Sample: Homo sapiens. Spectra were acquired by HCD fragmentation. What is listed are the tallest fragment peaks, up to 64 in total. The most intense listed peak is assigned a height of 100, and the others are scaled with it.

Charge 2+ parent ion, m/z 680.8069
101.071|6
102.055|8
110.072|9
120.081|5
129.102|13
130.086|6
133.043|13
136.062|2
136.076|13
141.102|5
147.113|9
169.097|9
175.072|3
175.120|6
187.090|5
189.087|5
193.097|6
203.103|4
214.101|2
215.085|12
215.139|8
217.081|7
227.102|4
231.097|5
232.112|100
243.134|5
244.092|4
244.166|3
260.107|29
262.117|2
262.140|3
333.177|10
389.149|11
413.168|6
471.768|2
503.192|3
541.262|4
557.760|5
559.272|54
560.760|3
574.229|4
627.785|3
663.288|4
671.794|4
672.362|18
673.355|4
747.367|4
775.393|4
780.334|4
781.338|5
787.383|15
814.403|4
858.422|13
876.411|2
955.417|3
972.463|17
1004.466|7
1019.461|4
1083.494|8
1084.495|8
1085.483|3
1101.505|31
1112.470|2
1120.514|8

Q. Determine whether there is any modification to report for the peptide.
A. Yes. Modification entry: carbamidomethylation on C1.

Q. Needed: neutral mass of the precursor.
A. (m/z − 1.00728) × 2 = 1359.599 Da.

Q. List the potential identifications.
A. {"C[Carbamidomethyl]VENADLPEGEK": "confident"}

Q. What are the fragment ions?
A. immonium E 102.055, y1-H2O 129.102, y1-NH3 130.086, a1 133.043, y1 147.113, int PE 227.102, a2 232.112, int EN 244.092, b2 260.107, y3 333.177, b3 389.149, int PEGE 413.168, b4 503.192, y5-H2O 541.262, y5 559.272, b5 574.229, y6 672.362, y7 787.383, y8 858.422, y9 972.463, y10-H2O 1083.494, y10-H2O isotope 1084.495, y10 1101.505

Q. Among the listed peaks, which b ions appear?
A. b2, b3, b4 and b5.

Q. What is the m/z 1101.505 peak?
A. Identity of m/z 1101.505: y10 - the last 10 residues (ENADLPEGEK), charge 1+.

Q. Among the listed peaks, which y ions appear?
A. y1, y3, y5, y6, y7, y8, y9 and y10.

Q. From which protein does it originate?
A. 26S proteasome non-ATPase regulatory subunit 1 (PSMD1, Q99460), residues 112 to 123.